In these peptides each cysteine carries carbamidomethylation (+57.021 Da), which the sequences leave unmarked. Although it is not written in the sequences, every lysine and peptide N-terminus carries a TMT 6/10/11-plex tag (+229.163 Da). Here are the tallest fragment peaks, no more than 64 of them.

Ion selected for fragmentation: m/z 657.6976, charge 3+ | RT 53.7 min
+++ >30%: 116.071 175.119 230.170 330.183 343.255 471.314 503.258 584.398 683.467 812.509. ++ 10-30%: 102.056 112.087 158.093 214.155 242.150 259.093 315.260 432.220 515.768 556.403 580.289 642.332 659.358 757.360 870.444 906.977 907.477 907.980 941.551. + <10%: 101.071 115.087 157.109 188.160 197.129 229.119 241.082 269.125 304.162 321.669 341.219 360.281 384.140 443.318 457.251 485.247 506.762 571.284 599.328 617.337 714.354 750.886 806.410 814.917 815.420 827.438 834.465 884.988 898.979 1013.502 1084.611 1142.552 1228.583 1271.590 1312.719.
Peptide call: IQLVEEE(me)LDRAQER - 0.90
Modifications: methylation on E7; Chemical formula: C81[13C]4H144N23[15N]O29; Calculated mass: 1970.0636 Da; Mass error: +3.8 ppm; Share of listed intensity explained: 84%; Precursor neutral mass: 1970.071 Da
Ions assigned:
mz,ion
101.071,imm Q
102.056,imm E
112.087,imm R-NH3
157.109,y1-H2O
158.093,y1-NH3
175.119,y1
214.155,QL-CO internal
229.119,VE internal
230.170,cleaved tag
241.082,EE-H2O internal
242.150,QL internal
259.093,EE internal
304.162,y2
315.260,a1
321.669,y5-NH3^2
330.183,y5^2
341.219,QLV internal
343.255,b1
432.220,y3
443.318,a2
471.314,b2
485.247,y4-H2O
503.258,y4
506.762,y8-H2O^2
515.768,y8^2
556.403,a3
571.284,y9-H2O^2
580.289,y9^2
584.398,b3
642.332,y5-NH3
659.358,y5
683.467,b4
750.886,y12^2
757.360,y6-NH3
806.410,y13-NH3^2
812.509,b5
814.917,y13^2
815.420,y13^2+i
834.465,b12^2
870.444,y7-NH3
898.979,b13^2
941.551,b6
1013.502,y8-NH3
1084.611,b7
1142.552,y9-NH3
1271.590,y10-NH3
1312.719,b9

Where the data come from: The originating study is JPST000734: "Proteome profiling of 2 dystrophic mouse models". The sample material stems from Mus musculus. The peptides result from digestion with trypsin. These are HCD spectra acquired on Q Exactive.